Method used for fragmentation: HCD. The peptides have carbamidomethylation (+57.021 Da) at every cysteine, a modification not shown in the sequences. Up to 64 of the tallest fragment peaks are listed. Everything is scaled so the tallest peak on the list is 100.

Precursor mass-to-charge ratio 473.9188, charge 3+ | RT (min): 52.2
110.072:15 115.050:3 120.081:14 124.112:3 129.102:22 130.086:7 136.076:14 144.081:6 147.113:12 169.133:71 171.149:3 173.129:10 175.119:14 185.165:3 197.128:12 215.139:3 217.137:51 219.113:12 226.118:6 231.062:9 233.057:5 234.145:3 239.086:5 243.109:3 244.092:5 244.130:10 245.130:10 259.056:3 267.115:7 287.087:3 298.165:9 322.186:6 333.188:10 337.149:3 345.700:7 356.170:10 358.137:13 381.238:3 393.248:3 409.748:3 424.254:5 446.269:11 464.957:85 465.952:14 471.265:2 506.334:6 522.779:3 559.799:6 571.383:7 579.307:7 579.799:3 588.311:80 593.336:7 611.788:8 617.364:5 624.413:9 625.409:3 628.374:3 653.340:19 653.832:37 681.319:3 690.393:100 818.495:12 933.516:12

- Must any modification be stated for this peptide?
  No, nothing to report.

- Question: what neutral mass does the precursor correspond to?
  That works out to 1418.735 Da: (m/z − 1.00728) × 3.

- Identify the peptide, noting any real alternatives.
  LMGGQDKPFLSAR, confident, 99%

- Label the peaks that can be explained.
  int(GG) at 115.050 | imm F at 120.081 | y1+ at 175.119 | a2+ at 217.137 | int(GGQ) at 243.109 | int(QD) at 244.092 | int(DK) at 244.130 | b2+ at 245.130 | y3+ at 333.188 | y6++ at 345.700 | int(GGQD) at 358.137 | y7++ at 409.748 | y4+ at 446.269 | y9-NH3++ at 522.779 | y10++ at 559.799 | y11-H2O++ at 579.307 | y11-NH3++ at 579.799 | y11++ at 588.311 | y5+ at 593.336 | y12++ at 653.832 | y6+ at 690.393 | y7+ at 818.495 | y8+ at 933.516

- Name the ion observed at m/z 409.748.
  The m/z 409.748 peak is y7++, meaning the last 7 residues (KPFLSAR), charge 2+.